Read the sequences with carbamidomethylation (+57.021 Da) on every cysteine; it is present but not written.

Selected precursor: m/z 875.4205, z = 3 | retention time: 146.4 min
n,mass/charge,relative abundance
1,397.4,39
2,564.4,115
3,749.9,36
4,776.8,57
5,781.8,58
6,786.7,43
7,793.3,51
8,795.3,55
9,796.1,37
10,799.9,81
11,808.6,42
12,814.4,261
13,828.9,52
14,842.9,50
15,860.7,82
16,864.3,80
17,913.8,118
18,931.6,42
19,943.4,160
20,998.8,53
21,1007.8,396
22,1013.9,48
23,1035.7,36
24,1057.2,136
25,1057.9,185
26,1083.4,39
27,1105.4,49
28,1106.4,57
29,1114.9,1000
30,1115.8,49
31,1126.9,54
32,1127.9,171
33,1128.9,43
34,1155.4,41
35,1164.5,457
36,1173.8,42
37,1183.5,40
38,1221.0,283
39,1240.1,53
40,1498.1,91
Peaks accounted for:
| m/z | ion |
|---|---|
| 397.4 | y7²⁺ |
| 793.3 | y7 |
| 795.3 | b14²⁺ |
| 799.9 | y14²⁺ |
| 842.9 | b15-H2O²⁺ |
| 864.3 | y15²⁺ |
| 1007.8 | b18-H2O²⁺ |
| 1035.7 | y9 |
Potential peptides:
- LQISPEETEEM(ox)ANTLESILDFAK, probability 60%
- anything else, probability 40%
Observed mass: 2623.240 Da

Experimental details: The sample was obtained from Staphylococcus aureus subsp. aureus str. Newman. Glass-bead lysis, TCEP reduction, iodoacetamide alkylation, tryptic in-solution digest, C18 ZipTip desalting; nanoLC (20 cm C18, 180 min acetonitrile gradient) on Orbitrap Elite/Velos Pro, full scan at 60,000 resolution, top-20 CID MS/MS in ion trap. Sample details: strain: Newman; material: cells; medium: chemically defined medium without methionine; treatment: methionine addition after methionine deprivation; dose: 10 mM methionine; time: 60 min after methionine addition; method: Orbitrap Elite, label-free. The peptides result from digestion with trypsin. Fragmented by CID. Fragment tolerance: 0.5 m/z.